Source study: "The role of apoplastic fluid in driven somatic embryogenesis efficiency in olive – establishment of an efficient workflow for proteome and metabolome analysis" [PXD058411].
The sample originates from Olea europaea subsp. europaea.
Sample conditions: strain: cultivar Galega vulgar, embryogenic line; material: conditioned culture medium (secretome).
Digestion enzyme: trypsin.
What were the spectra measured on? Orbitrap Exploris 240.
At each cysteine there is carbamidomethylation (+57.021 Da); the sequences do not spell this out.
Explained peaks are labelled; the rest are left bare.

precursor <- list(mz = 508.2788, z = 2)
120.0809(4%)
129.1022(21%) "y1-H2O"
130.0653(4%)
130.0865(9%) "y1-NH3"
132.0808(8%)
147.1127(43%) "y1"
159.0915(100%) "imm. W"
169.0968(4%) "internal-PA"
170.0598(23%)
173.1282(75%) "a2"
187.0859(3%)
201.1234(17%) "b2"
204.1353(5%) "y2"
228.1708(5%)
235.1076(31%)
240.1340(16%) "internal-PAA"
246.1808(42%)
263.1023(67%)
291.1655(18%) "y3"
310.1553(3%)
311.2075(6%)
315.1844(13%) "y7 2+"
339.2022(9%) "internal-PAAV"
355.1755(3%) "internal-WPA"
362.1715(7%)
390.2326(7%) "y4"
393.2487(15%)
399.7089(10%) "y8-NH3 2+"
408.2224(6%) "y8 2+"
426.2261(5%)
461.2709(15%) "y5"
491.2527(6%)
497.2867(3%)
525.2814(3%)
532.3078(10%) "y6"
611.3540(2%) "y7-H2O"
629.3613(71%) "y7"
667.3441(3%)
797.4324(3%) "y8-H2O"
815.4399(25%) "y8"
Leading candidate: TVWPAAVSGK
Certainty: confident
Could also be: n/a
PTMs: none
Monoisotopic mass: 1014.5498 Da
Precursor error: -6.7 ppm
Source protein: Thaumatin-like protein (OLEA9_A012647, A0A8S0RI49)
Location: 33-42